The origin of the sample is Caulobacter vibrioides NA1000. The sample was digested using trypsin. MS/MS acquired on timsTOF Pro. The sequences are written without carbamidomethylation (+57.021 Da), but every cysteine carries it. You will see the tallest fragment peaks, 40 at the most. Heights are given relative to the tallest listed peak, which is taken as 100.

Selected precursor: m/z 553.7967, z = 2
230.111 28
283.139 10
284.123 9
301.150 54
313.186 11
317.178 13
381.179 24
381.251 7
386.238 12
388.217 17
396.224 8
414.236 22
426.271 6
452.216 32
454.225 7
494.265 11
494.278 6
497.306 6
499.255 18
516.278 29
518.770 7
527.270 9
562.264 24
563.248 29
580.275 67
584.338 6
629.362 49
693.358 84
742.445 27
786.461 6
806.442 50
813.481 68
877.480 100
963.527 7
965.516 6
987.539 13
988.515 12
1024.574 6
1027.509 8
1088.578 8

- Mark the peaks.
  y3 (381.179) | y4 (452.216) | y5 (580.275) | y6 (693.358) | y7 (806.442) | y8 (877.480) | b2 (230.111) | b3 (301.150) | b4 (414.236) | y3-CH4SO (317.178) | y4-CH4SO (388.217) | y5-CH4SO (516.278) | y5-H2O (562.264) | y5-NH3 (563.248) | y6-CH4SO (629.362) | y7-CH4SO (742.445) | y8-CH4SO (813.481) | y9-NH3 (988.515) | y9-H2O²⁺ (494.265) | b3-H2O (283.139) | b3-NH3 (284.123) | b4-H2O (396.224) | a4 (386.238) | QAL internal (313.186) | QALI internal (426.271)

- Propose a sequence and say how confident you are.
  TQALIQASM[+15.9949]K, firm

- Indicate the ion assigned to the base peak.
  m/z 877.480 = y8; the last 8 residues (ALIQASMK), charge 1+.

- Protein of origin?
  Chaperone protein DnaK (dnaK, P20442), residues 583 to 592.